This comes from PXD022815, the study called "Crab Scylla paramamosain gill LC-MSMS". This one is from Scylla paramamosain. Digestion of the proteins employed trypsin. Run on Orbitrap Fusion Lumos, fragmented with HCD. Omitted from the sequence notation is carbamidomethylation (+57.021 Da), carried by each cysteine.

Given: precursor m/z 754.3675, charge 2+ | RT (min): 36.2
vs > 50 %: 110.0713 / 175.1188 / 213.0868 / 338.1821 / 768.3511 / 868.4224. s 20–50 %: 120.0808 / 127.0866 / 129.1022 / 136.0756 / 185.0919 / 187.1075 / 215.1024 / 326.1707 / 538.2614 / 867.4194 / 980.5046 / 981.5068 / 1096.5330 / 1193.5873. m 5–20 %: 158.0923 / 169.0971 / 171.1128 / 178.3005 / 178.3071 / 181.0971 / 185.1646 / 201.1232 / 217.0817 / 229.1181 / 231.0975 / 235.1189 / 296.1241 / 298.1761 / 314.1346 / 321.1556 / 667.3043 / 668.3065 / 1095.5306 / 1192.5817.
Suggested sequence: VDTPDIVTEAEYR (prob. 99%)
Elemental formula: C65H102N16O25
Calculated mass: 1506.7202 Da
Backbone bonds with an ion: 10 of 12
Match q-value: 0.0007
Residues the ladder does not order: V1-D2, A10-E11
Ions assigned: {"imm. Y": 136.0756, "y1-NH3+": 158.0923, "y1+": 175.1188, "PD-CO internal": 185.0919, "a2+": 187.1075, "VT internal": 201.1232, "PD internal": 213.0868, "b2+": 215.1024, "DT internal": 217.0817, "DI internal": 229.1181, "TE internal": 231.0975, "DTP-H2O internal": 296.1241, "DTP internal": 314.1346, "y2-NH3+": 321.1556, "PDI internal": 326.1707, "y2+": 338.1821, "y4+": 538.2614, "y5+": 667.3043, "y6+": 768.3511, "y7+": 867.4194, "y8+": 980.5046, "y9+": 1095.5306, "y10+": 1192.5817}